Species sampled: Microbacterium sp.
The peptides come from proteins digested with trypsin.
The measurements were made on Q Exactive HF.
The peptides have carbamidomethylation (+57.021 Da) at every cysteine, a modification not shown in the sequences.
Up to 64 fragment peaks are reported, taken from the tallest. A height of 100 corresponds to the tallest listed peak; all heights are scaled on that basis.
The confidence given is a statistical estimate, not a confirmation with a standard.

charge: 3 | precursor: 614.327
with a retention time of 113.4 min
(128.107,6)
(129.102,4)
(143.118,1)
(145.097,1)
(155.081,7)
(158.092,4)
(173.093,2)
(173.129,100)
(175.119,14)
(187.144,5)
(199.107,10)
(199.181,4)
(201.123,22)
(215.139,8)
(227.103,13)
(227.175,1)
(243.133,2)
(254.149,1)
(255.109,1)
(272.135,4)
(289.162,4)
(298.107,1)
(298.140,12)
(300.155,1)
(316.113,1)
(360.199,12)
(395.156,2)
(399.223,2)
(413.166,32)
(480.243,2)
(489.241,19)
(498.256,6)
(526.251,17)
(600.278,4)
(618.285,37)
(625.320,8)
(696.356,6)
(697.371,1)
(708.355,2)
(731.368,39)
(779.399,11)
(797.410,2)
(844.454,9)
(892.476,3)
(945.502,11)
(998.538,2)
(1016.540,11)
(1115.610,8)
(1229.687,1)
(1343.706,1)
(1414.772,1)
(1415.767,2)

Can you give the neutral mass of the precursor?
Evaluating 3 × (m/z − 1.00728) gives 1839.959 Da.

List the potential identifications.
{"TVPEADIVATLIEEANR": "secure"}

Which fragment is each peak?
145.097: int. AT-CO; 155.081: int. AT-H2O; 158.092: y1-NH3; 173.093: int. AT; 173.129: a2; 175.119: y1; 187.144: int. TL-CO; 199.107: int. PE-CO; 199.181: int. LI-CO; 201.123: b2; 215.139: int. TL; 227.103: int. PE; 227.175: int. LI; 243.133: int. IE; 272.135: y2-NH3; 289.162: y2; 298.140: int. PEA; 300.155: int. ADI; 316.113: int. EAD; 360.199: y3; 399.223: int. ADIV; 413.166: int. PEAD; 480.243: b5-H2O; 489.241: y4; 498.256: b5; 526.251: int. PEADI; 600.278: y5-H2O; 618.285: y5; 625.320: int. PEADIV; 708.355: b7-H2O; 731.368: y6; 844.454: y7; 945.502: y8; 1016.540: y9; 1115.610: y10; 1343.706: y12

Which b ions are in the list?
b2 and b5.

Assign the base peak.
The peak at m/z 173.129 is a2: the first 2 residues (TV), charge 1+, minus CO.